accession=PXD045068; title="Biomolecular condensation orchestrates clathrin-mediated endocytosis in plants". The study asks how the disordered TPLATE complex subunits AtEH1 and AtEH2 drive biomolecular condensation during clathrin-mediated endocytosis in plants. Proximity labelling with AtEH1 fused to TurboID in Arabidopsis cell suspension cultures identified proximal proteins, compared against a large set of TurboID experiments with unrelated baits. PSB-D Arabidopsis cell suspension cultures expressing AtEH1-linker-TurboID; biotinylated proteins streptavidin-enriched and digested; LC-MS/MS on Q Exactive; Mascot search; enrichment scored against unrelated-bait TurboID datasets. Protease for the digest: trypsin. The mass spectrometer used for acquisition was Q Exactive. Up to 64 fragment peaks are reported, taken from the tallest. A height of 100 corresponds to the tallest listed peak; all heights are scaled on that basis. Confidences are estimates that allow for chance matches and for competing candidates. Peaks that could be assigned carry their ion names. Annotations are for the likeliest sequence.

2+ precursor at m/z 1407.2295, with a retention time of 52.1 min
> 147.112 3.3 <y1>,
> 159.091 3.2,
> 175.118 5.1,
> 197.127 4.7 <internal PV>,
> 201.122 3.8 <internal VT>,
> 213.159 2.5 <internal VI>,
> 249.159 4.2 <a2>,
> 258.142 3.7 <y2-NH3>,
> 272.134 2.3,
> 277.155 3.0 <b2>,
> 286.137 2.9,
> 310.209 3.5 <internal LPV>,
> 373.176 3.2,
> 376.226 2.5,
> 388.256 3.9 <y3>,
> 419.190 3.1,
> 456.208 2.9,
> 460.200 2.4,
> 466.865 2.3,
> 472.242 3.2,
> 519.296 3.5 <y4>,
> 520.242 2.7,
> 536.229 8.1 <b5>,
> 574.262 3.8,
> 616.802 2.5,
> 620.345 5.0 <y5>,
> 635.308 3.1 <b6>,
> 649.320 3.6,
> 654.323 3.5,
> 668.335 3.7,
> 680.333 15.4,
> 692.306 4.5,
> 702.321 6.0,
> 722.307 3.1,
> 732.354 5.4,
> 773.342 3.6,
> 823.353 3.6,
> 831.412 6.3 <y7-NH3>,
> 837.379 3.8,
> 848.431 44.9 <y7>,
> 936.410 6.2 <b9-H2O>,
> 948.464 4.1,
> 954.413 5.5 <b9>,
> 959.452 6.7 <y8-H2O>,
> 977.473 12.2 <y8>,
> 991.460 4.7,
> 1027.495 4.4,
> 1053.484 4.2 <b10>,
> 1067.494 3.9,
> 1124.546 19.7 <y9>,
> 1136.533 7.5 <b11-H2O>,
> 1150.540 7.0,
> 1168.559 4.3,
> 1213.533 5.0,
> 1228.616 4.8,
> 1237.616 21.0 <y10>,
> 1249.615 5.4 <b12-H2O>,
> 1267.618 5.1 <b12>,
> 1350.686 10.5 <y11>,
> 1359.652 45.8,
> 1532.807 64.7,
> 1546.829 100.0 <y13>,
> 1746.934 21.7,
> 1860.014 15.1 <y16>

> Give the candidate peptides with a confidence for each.
YIGSDVTSMVTLPVIIFEPMTMLQK (highly likely)

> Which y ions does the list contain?
y1, y3, y4, y5, y7, y8, y9, y10, y11, y13 and y16.

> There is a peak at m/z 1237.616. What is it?
The m/z 1237.616 peak is y10, meaning the last 10 residues (IFEPMTMLQK), charge 1+.